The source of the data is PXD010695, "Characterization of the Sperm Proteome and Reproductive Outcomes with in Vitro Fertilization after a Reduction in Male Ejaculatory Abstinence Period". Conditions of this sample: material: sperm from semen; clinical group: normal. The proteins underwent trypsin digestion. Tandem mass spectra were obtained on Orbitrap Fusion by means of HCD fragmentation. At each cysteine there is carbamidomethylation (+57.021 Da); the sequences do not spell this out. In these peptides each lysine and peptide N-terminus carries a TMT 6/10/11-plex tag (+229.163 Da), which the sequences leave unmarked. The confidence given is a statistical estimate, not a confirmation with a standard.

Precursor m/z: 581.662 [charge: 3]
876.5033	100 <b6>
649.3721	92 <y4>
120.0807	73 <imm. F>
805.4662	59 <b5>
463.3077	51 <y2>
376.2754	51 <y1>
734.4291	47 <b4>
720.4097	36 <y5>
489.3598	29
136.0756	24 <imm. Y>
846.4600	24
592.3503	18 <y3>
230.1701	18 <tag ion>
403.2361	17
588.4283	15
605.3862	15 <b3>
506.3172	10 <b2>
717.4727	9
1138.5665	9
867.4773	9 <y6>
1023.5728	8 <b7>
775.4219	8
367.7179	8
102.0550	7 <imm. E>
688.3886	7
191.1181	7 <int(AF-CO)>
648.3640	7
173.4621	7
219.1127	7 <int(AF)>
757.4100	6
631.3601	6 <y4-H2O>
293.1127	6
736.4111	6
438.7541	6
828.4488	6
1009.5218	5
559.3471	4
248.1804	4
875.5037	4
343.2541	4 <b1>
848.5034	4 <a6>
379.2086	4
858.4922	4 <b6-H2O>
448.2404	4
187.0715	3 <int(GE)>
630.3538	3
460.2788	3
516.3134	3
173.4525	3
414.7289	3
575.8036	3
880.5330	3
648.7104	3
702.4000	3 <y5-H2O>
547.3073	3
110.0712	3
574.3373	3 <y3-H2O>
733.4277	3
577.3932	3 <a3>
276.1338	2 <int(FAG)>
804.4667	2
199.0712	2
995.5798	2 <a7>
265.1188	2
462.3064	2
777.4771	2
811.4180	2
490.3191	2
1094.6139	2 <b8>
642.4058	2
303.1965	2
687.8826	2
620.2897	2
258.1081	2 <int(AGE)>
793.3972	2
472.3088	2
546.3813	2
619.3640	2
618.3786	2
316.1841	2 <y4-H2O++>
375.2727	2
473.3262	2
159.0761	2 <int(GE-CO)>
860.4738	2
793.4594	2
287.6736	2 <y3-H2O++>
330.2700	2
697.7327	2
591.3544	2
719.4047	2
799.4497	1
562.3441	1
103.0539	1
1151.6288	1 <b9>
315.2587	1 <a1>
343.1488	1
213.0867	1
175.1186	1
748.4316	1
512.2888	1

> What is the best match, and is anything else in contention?
LYVEAAFAGESK
How sure: very strong, 99%
Next best: none in contention